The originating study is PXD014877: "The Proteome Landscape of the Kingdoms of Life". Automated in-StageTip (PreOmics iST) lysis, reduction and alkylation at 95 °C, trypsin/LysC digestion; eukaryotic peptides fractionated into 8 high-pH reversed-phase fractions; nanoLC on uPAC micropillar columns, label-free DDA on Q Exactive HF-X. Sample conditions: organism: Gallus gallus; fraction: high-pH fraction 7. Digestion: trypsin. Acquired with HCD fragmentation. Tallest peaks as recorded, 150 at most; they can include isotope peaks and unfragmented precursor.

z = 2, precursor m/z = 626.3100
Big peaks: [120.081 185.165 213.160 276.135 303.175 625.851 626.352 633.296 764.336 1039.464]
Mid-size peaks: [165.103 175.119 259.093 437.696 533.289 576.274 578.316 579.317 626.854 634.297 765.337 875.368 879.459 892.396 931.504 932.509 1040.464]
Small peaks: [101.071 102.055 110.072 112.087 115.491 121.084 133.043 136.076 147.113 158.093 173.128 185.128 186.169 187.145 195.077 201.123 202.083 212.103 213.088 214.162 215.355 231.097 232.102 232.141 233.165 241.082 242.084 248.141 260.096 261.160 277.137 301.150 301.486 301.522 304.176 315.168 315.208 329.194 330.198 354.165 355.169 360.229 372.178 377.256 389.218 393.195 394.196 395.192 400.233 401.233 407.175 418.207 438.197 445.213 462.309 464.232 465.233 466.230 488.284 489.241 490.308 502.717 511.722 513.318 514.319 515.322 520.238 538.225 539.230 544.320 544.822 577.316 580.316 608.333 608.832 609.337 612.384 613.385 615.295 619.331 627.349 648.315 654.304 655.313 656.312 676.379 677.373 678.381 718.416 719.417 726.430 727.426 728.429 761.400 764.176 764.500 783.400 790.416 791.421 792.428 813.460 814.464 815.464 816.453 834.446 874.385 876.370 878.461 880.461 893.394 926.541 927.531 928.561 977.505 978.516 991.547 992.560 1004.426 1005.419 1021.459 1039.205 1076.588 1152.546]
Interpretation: VIFQMGSADAGR
ID confidence: 99%
PTMs: none
Chemical formula: C53H86N16O17S
Mass error: -1.8 ppm
Explained intensity: 51%
Bond coverage: 11 of 11
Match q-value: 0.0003
Precursor neutral mass: 1250.605 Da
Order not shown by the fragments: none
Labelled peaks: {"175.119": "y1", "232.141": "y2", "303.175": "y3", "418.207": "y4", "489.241": "y5", "576.274": "y6", "633.296": "y7", "764.336": "y8", "892.396": "y9", "1039.464": "y10", "520.238": "y10(2+)", "1152.546": "y11", "213.160": "b2", "360.229": "b3", "488.284": "b4", "619.331": "b5", "158.093": "y1-NH3", "874.385": "y9-H2O", "875.368": "y9-NH3", "437.696": "y9-H2O(2+)", "1021.459": "y10-H2O", "511.722": "y10-NH3(2+)", "185.165": "a2", "233.165": "IF-CO internal", "248.141": "FQ-CO internal", "261.160": "IF internal", "276.135": "FQ internal", "389.218": "IFQ internal", "407.175": "FQM internal", "101.071": "immonium Q", "112.087": "immonium R-NH3", "120.081": "immonium F", "121.084": "immonium F 13C", "186.169": "a2 13C", "214.162": "b2 13C", "277.137": "FQ internal 13C", "304.176": "y3 13C", "438.197": "y9-H2O(2+) 13C", "634.297": "y7 13C", "765.337": "y8 13C", "876.370": "y9-NH3 13C", "893.394": "y9 13C", "1040.464": "y10 13C"}
Probably co-isolated: EELSNVLAAM[Oxidation]R/2 at m/z 624.82, with b2 259.093, b3 372.178, y3 393.195, y4 464.232, y5 577.316, y6 676.379